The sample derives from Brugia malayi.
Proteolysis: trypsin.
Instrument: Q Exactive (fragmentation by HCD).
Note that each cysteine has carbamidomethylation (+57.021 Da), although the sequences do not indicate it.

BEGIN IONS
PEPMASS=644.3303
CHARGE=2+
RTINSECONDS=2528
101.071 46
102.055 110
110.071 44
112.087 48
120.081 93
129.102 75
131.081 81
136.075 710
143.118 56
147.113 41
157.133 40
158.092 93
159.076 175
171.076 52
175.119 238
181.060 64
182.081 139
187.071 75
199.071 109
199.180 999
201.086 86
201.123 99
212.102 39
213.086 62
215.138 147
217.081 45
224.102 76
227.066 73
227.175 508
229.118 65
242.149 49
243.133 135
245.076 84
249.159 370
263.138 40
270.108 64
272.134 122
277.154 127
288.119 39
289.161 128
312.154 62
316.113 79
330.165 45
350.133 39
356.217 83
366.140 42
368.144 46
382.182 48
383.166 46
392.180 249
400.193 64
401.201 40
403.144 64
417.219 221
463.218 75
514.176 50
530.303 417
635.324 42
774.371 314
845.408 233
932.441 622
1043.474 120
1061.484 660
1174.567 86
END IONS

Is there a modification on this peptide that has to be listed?
No modifications to list.

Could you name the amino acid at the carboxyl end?
R = arginine.

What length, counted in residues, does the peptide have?
Residues: 11.

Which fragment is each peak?
175.119  y1
289.161  y2
417.219  y3
530.303  y4
774.371  y6
845.408  y7
932.441  y8
1061.484  y9
1174.567  y10
227.175  b2
356.217  b3
158.092  y1-NH3
272.134  y2-NH3
400.193  y3-NH3
1043.474  y9-H2O
199.180  a2
635.324  prec-H2O²⁺
131.081  SA-CO internal
159.076  SA internal
199.071  ES-H2O internal
201.086  AE internal
201.123  DI-CO internal
215.138  LE-CO internal
217.081  ES internal
227.066  ED-H2O internal
229.118  DI internal
242.149  IQ internal
243.133  LE internal
245.076  ED internal
270.108  ESA-H2O internal
288.119  ESA internal
312.154  LES-H2O internal
316.113  AED internal
330.165  LES internal
401.201  LESA internal
403.144  SAED internal
101.071  Q immonium
102.055  E immonium
112.087  R-NH3 immonium

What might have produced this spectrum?
ILESAEDIQNR [99%]

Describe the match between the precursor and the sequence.
The calculated m/z equals 644.3306; accordingly, the error equals -0.5 ppm.

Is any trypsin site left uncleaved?
There are none.

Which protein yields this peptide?
BMA-SPC-1 (Bma-spc-1, A0A0H5S2L4), residues 25 to 35.

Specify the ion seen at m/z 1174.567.
The identity of the m/z 1174.567 peak is y10: the last 10 residues (LESAEDIQNR), charge 1+.